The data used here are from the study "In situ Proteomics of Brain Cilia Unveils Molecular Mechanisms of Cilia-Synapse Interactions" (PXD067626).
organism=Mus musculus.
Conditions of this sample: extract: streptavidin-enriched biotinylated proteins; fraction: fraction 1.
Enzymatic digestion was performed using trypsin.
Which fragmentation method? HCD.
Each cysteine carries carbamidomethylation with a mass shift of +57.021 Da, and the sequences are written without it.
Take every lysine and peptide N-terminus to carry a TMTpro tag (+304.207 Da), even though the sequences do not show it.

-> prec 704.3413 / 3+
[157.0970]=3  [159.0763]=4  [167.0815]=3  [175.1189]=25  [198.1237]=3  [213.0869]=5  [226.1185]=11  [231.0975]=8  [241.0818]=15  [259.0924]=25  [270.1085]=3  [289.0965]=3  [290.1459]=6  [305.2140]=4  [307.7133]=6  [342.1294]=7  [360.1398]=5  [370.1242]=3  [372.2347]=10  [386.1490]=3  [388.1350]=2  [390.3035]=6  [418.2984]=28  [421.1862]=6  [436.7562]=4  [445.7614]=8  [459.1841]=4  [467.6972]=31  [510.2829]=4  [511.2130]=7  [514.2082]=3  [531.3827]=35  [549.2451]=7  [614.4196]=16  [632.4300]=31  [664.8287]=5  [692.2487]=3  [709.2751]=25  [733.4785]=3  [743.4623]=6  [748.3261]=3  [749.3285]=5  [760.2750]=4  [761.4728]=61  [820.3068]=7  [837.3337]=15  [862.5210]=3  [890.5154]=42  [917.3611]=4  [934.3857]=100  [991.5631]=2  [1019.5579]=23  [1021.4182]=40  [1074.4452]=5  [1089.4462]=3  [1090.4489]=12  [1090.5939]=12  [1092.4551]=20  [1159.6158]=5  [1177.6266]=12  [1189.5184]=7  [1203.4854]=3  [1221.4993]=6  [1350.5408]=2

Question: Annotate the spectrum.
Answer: y1 +R = 175.1189, y2 +D = 290.1459, y3 +M = 421.1862, y4 +Q = 549.2451, y5 +C = 709.2751, y6 +Q = 837.3337, y7 +P = 934.3857, y7^2+ = 467.6972, y8 +S = 1021.4182, y8^2+ = 511.2130, y9 +A = 1092.4551, y10 +E = 1221.4993, y11 +E = 1350.5408, b1 +I = 418.2984, b2 +L = 531.3827, b3 +T = 632.4300, b4 +E = 761.4728, b5 +E = 890.5154, b6 +E = 1019.5579, b7 +A = 1090.5939, b8 +S = 1177.6266, y5-NH3 = 692.2487, y6-NH3 = 820.3068, y7-NH3 = 917.3611, y7-NH3^2+ = 459.1841, y9-H2O = 1074.4452, y10-H2O = 1203.4854, b3-H2O = 614.4196, b4-H2O = 743.4623, b8-H2O = 1159.6158, a1 = 390.3035, a4 = 733.4785, a5 = 862.5210, a6 = 991.5631, internal AS = 159.0763, internal PQ-CO = 198.1237, internal TE-H2O = 213.0869, internal PQ = 226.1185, internal TE = 231.0975, internal EE-H2O = 241.0818, internal EE = 259.0924, internal QC = 289.0965, internal TEE-H2O = 342.1294, internal TEE = 360.1398, internal EEE-H2O = 370.1242, internal PQC = 386.1490, internal EEE = 388.1350, internal PQCQ = 514.2082, internal PQCQMD = 760.2750, cleaved tag = 305.2140

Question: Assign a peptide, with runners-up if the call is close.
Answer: ILTEEEASPQCQMDR (99%)

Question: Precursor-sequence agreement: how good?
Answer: Taking 704.3405 as the calculated m/z, the error equals +1.2 ppm.

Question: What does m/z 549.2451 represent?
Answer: The signal at m/z 549.2451 is annotated y4: the last 4 residues (QMDR), charge 1+.